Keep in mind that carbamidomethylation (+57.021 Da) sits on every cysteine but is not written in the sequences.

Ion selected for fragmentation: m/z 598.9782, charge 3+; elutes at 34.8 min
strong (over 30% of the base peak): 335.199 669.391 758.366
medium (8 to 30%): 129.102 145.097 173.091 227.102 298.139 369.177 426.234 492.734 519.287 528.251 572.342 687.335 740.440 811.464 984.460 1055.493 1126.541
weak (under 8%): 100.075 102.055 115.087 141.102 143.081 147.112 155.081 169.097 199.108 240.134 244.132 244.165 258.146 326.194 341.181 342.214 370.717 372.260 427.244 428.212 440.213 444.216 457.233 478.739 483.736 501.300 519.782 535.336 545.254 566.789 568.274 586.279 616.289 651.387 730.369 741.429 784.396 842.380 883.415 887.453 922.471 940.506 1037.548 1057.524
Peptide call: ATEDKAAAPEAAPAEKPK (confidence 99%)
Mods: none | Chemical formula: C77H127N21O28 | Calculated mass: 1793.9159 Da | Cleavages seen: 14 of 17 | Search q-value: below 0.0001 | Residues whose order the peaks leave open: A1-T2, E3-K5
Annotation:
m/z 102.055: Imm-E
m/z 115.087: internal AA-CO
m/z 129.102: y1-H2O
m/z 141.102: internal AP-CO
m/z 143.081: internal AA
m/z 145.097: a2
m/z 147.112: y1
m/z 155.081: b2-H2O
m/z 169.097: internal AP
m/z 173.091: b2
m/z 199.108: internal PE-CO
m/z 227.102: internal PE
m/z 240.134: internal AAP
m/z 244.165: y2
m/z 258.146: internal EK
m/z 298.139: internal APE
m/z 326.194: y6-H2O++
m/z 335.199: y6++
m/z 342.214: internal KAAA
m/z 369.177: internal AAPE
m/z 370.717: y7++
m/z 372.260: y3
m/z 426.234: internal PAEK
m/z 428.212: b9++
m/z 483.736: b10-H2O++
m/z 492.734: b10++
m/z 501.300: y4
m/z 519.287: y10++
m/z 528.251: b11++
m/z 545.254: b5
m/z 572.342: y5
m/z 616.289: b6
m/z 651.387: y6-H2O
m/z 669.391: y6
m/z 687.335: b7
m/z 730.369: a8
m/z 758.366: b8
m/z 811.464: y8
m/z 940.506: y9
m/z 984.460: b10
m/z 1037.548: y10
m/z 1055.493: b11
m/z 1126.541: b12

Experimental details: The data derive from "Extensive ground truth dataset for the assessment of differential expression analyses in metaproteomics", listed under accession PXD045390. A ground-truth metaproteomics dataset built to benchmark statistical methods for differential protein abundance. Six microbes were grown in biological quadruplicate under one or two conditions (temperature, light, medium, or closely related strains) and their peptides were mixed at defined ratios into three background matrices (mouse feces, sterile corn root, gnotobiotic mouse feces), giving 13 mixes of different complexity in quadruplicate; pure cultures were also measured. Digested with trypsin. Instrument: Orbitrap Exploris 480, HCD.